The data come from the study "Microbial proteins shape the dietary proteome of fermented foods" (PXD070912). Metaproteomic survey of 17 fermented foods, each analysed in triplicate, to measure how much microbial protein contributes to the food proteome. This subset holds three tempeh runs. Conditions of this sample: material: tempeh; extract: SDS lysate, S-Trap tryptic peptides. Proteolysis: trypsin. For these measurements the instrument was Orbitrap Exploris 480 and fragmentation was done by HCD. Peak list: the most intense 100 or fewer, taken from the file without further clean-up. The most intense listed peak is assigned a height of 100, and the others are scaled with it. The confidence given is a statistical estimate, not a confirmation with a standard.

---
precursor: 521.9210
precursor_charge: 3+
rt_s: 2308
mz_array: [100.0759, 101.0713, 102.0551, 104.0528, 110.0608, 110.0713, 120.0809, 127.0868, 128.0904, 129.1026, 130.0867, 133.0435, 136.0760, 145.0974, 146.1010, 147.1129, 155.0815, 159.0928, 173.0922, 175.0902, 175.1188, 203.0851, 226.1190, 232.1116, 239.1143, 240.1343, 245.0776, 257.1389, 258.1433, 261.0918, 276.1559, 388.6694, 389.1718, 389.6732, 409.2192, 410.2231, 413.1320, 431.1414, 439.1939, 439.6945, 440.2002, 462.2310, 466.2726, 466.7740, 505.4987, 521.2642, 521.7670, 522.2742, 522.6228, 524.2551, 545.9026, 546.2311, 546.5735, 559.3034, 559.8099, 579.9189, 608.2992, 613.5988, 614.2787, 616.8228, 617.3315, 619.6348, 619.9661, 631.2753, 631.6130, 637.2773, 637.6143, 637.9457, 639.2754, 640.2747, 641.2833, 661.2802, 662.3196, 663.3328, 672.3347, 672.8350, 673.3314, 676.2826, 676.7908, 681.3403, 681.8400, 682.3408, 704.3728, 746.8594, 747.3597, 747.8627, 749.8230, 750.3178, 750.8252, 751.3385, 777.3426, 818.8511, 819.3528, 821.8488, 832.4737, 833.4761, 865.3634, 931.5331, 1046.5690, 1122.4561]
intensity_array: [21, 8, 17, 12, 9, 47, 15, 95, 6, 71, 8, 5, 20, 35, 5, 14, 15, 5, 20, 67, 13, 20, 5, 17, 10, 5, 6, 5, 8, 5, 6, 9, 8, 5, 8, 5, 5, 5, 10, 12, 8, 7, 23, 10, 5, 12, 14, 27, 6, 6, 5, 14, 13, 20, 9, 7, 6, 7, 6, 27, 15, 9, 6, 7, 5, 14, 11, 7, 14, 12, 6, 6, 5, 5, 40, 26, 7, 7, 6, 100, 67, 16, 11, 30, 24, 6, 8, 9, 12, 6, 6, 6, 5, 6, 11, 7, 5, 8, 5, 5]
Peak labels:
y1 147.1129
y2 276.1559
y3 462.2310
y5 704.3728
y6 832.4737
y7 931.5331
y7++ 466.2726
y8 1046.5690
y9++ 559.3034
y10++ 616.8228
y11++ 681.3403
y12++ 746.8594
b2 203.0851
y1-H2O 129.1026
y1-NH3 130.0867
y2-H2O 258.1433
y10-NH3++ 608.2992
y11-H2O++ 672.3347
a2 175.0902
internal EDAD 431.1414
imm E 102.0551
imm M 104.0528
imm W 159.0928
y7++ M+1 466.7740
y9++ M+1 559.8099
y11-H2O++ M+1 672.8350
y11-H2O++ M+2 673.3314
y11++ M+1 681.8400
y11++ M+2 682.3408
y12++ M+1 747.3597
y12++ M+2 747.8627
y6 M+1 833.4761
Peptide candidates:
  AMEDADVKNKWEK (very high)
Molecular formula: C67H106N18O23S
Intensity explained: 48%
Bond coverage: 11 of 12
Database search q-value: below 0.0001
Observed mass: 1562.741 Da